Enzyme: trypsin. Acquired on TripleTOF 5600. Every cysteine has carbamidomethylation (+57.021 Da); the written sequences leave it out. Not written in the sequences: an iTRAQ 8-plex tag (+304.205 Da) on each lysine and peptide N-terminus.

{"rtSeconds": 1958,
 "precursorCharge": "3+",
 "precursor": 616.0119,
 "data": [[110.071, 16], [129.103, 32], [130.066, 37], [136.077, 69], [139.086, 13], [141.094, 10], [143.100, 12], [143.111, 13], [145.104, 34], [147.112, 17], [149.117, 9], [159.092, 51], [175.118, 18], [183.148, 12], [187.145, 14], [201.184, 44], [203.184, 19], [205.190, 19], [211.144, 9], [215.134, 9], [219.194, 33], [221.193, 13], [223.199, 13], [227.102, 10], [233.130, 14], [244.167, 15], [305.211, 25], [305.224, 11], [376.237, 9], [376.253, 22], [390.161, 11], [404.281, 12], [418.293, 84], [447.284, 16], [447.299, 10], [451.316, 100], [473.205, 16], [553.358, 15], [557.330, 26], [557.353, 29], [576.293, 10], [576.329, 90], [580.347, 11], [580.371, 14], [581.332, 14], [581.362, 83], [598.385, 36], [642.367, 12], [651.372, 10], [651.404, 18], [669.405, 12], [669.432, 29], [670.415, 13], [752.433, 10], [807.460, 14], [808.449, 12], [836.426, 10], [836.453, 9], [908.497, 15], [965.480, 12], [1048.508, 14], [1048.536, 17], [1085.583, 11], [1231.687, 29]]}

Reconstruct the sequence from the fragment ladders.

The precursor is at m/z 616.0119, its charge is 3+, and its neutral mass is 1845.014 Da.

y fragments, read from the C-terminus, starting with one water and one proton (19.018):
y1 451.316: +432.298 = K(+304.21)
y2 580.371: +129.055 = E
y3 651.404: +71.033 = A
y4 752.433: +101.029 = T
From the last y ion to the whole peptide (MH+): 1093.59 = residues not identified by this step

Series: b; read from: N-terminus; start: a proton (1.007):
b1 418.293: +417.286 = L/I with the terminal +304.21
b2 581.362: +163.069 = Y
b4 807.460: +226.098 = maybe E + P; order not shown
b5 908.497: +101.037 = T

Across the two ladders, b 908.497 to the complement of y 752.433: 186.10 = W

The steps fix LY(226.098 Da)TWTAEK, where a mass stands for residues that they leave open. Leu and Ile weigh the same, so both are written L.

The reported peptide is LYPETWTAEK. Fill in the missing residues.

PE weighs 226.095, for the gap of 226.098.
Whole peptide: calculated 1845.013 Da, measured 1845.014.

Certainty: 99%
What each peak is: 136.077: imm Y | 159.092: imm W | 305.211: tag ion | 418.293: b1 | 451.316: y1 | 553.358: a2 | 576.293: y7-NH3^2 | 580.371: y2 | 581.362: b2 | 651.404: y3 | 752.433: y4 | 807.460: b4 | 908.497: b5